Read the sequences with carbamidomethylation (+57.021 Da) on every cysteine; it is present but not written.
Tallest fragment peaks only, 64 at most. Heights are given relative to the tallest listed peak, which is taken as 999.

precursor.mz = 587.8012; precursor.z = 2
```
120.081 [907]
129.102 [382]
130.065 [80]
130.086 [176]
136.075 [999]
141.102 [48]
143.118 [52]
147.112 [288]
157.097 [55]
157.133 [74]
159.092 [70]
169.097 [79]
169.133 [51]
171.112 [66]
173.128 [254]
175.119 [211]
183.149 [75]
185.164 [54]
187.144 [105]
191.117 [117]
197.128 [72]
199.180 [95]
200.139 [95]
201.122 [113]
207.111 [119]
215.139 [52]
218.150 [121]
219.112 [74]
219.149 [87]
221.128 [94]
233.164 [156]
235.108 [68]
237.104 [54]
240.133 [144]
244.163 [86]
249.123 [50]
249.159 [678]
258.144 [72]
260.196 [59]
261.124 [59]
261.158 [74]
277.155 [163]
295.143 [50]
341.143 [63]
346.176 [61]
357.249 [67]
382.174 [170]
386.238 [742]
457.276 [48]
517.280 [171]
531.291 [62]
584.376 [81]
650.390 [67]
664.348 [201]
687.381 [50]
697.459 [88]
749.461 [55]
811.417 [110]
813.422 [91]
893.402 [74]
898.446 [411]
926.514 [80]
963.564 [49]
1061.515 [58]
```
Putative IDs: {"LYSFFMPAAK": 0.99}
Modified residues: none
Calculated monoisotopic mass: 1173.5893 Da
Intensity explained: 66%
Bonds covered: 8 of 9
Species: Homo sapiens
Ions assigned:
  120.081 imm F
  129.102 y1-H2O
  130.086 y1-NH3
  136.075 imm Y
  141.102 PA-CO internal
  147.112 y1
  169.097 PA internal
  200.139 y2-H2O
  201.122 y2-NH3
  207.111 SF-CO internal
  218.150 y2
  235.108 SF internal
  240.133 PAA internal
  249.159 a2
  277.155 b2
  295.143 FF internal
  346.176 b3-H2O
  382.174 SFF internal
  386.238 y4
  517.280 y5
  664.348 y6
  811.417 y7
  898.446 y8
  1061.515 y9

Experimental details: The biological material was derived from Homo sapiens. Recorded for this sample: run type: fraction series; strain: HEK293; material: cells; dose: 1 mg peptide; fraction: 06. Fragmentation by HCD.